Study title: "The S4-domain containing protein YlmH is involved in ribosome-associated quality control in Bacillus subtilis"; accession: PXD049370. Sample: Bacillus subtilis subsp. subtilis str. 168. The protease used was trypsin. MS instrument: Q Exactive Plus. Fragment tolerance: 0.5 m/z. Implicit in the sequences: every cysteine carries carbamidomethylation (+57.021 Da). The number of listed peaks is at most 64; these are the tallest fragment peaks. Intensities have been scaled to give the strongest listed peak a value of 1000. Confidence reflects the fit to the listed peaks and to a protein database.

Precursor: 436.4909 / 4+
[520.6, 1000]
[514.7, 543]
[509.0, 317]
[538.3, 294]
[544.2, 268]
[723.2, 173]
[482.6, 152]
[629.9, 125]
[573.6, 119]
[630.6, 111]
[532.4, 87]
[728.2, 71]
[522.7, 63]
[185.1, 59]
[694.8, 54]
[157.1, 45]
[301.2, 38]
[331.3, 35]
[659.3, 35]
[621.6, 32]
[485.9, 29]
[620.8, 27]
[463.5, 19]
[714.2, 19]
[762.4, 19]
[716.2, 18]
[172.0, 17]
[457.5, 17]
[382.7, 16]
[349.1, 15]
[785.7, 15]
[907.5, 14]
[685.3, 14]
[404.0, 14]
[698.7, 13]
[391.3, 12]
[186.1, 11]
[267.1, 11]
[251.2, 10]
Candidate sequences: {"LANGELTHTFVTKPSK": "near certain"}
Modified residues: none | Backbone bonds with an ion: 10 of 15 | From protein: Methyl-accepting chemotaxis protein McpC (mcpC, P54576) | Observed mass: 1741.934 Da | Residues whose order the peaks leave open: T9-F10, V11-K13, P14-K16
Assignments: 331.3 is y3; 659.3 is y6; 907.5 is y8; 522.7 is y9^2; 573.6 is y10^2; 629.9 is y11^2; 694.8 is y12^2; 723.2 is y13^2; 482.6 is y13^3; 520.6 is y14^3; 544.2 is y15^3; 185.1 is b2; 620.8 is y11-H2O^2; 157.1 is a2; 538.3 is y15-H2O^3 or y15-NH3^3